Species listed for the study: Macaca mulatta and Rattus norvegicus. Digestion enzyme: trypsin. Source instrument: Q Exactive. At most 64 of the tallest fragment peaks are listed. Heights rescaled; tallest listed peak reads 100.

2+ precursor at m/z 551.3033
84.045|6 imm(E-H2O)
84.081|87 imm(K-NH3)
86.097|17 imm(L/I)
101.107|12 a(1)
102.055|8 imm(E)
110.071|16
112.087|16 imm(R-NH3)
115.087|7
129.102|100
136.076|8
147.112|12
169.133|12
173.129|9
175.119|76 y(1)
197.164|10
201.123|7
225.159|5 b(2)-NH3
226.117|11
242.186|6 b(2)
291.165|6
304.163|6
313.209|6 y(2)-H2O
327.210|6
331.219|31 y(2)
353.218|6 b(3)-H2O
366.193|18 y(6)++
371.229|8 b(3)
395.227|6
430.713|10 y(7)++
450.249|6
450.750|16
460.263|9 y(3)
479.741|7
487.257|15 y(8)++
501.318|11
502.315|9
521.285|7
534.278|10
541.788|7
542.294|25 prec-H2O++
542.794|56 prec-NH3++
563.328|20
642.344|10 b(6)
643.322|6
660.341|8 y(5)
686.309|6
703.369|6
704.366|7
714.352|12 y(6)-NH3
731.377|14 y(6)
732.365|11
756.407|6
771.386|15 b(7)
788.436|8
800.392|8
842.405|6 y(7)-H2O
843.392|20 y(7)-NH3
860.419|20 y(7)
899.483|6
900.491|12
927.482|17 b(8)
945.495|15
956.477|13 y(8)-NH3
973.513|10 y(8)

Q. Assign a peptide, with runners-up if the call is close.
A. KLEAAEERR (0.99)

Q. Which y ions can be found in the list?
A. y1, y2, y3, y5, y6, y7 and y8.